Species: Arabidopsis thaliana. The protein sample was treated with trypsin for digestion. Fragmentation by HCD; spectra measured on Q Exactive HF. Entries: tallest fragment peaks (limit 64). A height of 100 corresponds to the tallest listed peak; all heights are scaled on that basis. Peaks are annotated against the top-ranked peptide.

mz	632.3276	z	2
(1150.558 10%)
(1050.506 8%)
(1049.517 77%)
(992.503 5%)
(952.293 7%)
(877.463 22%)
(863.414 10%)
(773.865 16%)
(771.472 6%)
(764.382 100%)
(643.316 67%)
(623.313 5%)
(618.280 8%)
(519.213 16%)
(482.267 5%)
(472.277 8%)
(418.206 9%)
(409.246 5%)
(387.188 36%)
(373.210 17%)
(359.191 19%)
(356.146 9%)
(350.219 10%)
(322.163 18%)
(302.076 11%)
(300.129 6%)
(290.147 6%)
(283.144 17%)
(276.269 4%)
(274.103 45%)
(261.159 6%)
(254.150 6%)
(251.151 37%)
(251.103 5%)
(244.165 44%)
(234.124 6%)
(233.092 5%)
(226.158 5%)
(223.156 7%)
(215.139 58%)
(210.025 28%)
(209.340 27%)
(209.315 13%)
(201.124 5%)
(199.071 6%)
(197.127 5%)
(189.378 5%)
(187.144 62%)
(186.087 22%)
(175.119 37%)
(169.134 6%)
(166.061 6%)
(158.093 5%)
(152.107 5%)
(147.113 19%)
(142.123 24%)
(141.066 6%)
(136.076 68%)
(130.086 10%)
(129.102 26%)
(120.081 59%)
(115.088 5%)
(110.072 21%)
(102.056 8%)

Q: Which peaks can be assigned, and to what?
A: y1 +K at 147.113, y3 +YV at 409.246, y6 +PEE at 764.382, y7 +I at 877.463, y8 +D at 992.503, y9 +G at 1049.517, y10 +T at 1150.558, b2 +LT at 215.139, b4 +GD at 387.188, y1-18 at 129.102, y1-17 at 130.086, b2-18 at 197.127, b3-18 at 254.150, b5-18 at 482.267, a2 at 187.144, a3 at 244.165, a4 at 359.191, precursor-18^2 at 623.313, internal TGD at 274.103, internal PEE at 356.146, internal PEEYV at 618.280, imm. E at 102.056, imm. Y at 136.076

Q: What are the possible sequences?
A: LTGDIPEEYVK
Est. probability: 99%

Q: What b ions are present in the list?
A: b2 and b4.